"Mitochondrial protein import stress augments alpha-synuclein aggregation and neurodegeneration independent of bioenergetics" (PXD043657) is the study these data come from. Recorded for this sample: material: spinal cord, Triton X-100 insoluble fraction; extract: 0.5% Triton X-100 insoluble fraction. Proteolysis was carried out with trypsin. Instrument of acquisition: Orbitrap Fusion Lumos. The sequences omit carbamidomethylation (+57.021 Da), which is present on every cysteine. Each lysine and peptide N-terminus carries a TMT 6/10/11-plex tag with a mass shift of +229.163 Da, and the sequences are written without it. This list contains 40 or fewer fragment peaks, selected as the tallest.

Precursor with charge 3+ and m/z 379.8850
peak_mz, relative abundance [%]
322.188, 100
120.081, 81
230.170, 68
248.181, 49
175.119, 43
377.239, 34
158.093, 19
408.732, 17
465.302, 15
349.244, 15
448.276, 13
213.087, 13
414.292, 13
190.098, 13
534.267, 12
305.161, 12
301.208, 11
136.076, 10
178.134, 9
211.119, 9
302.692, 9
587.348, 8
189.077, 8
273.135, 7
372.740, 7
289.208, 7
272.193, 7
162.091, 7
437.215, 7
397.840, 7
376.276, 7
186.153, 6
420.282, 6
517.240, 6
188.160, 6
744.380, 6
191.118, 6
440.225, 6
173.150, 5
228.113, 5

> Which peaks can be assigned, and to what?
* 175.119 = y_1 +R
* 322.188 = y_2 +F
* 437.215 = y_3 +D
* 534.267 = y_4 +P
* 377.239 = b_1 +F
* 448.276 = b_2 +A
* 302.692 = b_3^2 +R
* 408.732 = b_5^2 +PD
* 158.093 = y_1-NH3
* 305.161 = y_2-NH3
* 517.240 = y_4-NH3
* 744.380 = y_6-NH3
* 587.348 = b_3-NH3
* 349.244 = a_1
* 420.282 = a_2
* 213.087 = internal PD
* 440.225 = internal ARPD
* 120.081 = immonium F
* 230.170 = whole tag

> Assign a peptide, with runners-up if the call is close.
FARPDFR [99%]

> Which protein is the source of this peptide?
PRA1 family protein 3 (Arl6ip5, Q8R5J9), residues 21 to 27.

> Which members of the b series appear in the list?
b1, b2, b3 and b5.

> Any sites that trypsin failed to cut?
Missed cleavages: none.

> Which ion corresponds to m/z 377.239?
You are looking at b_1 at m/z 377.239, which corresponds to the first residue (F), charge 1+.